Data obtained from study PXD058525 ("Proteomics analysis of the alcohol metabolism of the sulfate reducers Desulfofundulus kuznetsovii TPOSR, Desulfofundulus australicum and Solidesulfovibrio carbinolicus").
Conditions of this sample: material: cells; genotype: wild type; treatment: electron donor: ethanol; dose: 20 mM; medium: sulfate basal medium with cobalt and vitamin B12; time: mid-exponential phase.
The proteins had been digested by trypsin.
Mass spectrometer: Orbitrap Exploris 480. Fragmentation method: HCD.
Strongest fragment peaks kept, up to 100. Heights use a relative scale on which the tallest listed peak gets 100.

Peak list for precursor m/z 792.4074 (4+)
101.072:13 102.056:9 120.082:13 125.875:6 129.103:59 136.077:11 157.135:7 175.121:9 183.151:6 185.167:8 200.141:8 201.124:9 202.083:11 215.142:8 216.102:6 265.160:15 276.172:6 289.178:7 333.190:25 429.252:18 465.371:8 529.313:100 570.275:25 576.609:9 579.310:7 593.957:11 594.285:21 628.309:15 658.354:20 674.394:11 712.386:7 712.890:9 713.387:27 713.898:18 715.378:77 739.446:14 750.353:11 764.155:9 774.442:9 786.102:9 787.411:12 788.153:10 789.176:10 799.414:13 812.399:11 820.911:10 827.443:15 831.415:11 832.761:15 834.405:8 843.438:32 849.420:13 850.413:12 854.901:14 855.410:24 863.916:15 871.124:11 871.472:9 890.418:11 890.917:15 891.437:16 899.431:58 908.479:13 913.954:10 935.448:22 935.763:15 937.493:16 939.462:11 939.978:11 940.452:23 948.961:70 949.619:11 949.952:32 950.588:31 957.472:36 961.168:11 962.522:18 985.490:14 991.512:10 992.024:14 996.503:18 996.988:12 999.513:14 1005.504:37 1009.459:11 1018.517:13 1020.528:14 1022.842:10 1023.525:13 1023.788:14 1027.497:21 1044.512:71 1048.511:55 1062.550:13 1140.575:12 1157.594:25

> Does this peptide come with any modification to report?
No, there is none to report.

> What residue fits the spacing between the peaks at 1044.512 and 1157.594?
The match is leucine or isoleucine (L/I): gap 113.082, residue mass 113.084.

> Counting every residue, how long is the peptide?
30 residues long.

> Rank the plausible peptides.
EVGRADGSYIKFDSNSAVLLSNQGEPVGTR
Estimated probability: 0.99

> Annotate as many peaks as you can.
[(175.12, "y1"), (276.17, "y2"), (333.19, "y3"), (529.31, "y5"), (265.16, "y5++"), (658.35, "y6"), (715.38, "y7"), (843.44, "y8"), (957.47, "y9"), (1044.51, "y10"), (1157.59, "y11"), (579.31, "y11++"), (961.17, "y27+++"), (628.31, "b6"), (1048.51, "b10"), (863.92, "b16++"), (899.43, "b17++"), (948.96, "b18++"), (1005.50, "b19++"), (939.46, "y9-H2O"), (940.45, "y9-NH3"), (1027.50, "y10-NH3"), (1140.58, "y11-NH3"), (712.39, "y14-NH3++"), (913.95, "y18-NH3++"), (854.90, "b16-H2O++"), (855.41, "b16-NH3++"), (890.42, "b17-H2O++"), (890.92, "b17-NH3++"), (996.50, "b19-H2O++"), (996.99, "b19-NH3++"), (102.06, "a1"), (201.12, "a2"), (788.15, "prec-NH3++++"), (202.08, "int SN"), (101.07, "immonium Q"), (120.08, "immonium F"), (136.08, "immonium Y"), (712.89, "y14-NH3++ 13C")]

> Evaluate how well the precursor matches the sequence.
From the calculated m/z, 792.3995, an error of +9.9 ppm follows.

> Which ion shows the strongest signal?
That peak, m/z 529.313, is y5: the last 5 residues (PVGTR), charge 1+.

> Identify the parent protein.
Large ribosomal subunit protein uL14 (rplN, A0A4P6HMI7, Solidesulfovibrio carbinolicus), residues 68 to 97.